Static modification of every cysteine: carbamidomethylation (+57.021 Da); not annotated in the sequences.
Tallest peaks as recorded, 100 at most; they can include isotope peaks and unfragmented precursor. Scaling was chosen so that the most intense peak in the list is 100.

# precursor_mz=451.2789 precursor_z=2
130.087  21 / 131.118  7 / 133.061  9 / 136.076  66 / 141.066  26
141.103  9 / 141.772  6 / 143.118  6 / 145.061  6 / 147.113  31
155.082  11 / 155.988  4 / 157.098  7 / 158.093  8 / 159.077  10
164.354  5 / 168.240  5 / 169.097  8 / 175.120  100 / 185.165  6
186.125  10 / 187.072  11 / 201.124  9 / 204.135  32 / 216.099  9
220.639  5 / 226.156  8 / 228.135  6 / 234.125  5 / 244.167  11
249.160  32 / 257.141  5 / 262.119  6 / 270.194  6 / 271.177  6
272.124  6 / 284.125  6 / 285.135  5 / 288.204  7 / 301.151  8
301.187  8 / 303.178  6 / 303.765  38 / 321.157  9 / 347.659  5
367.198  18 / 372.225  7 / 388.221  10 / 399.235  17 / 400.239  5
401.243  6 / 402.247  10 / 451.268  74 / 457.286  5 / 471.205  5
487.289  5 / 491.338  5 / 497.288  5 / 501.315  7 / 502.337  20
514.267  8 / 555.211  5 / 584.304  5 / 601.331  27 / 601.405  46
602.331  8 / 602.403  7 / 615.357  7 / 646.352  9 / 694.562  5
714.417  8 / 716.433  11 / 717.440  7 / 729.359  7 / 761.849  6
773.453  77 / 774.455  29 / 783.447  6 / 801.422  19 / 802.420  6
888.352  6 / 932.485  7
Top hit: KGDVITIR (very high)
PTMs: none | Elemental formula: C39H72N12O12 | Calculated mass: 900.5393 Da | Mass error: +4.4 ppm | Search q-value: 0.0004 | Protein: Peripheral myelin protein 2 (PMP2, F7BLJ9) | Species: Equus caballus | Order not fixed by the main ion series: I5-T6
What each peak is: 175.120 = y1, 773.453 = y7, 601.405 = y5, 774.455 = y7 M+1, 502.337 = y4, 716.433 = y6, 186.125 = b2, 169.097 = b2-NH3, 301.151 = b3, 158.093 = y1-NH3, 288.204 = y2, 372.225 = y3-NH3, 717.440 = y6 M+1, 271.177 = y2-NH3, 270.194 = y2-H2O, 284.125 = b3-NH3, 272.124 = internal GDV

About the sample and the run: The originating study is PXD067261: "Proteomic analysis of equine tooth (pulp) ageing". The biological material was derived from Equus caballus. The sample: material: dental pulp of cheek tooth; extract: guanidine hydrochloride extract. The digest was prepared with trypsin. The instrument in this experiment was Q Exactive HF.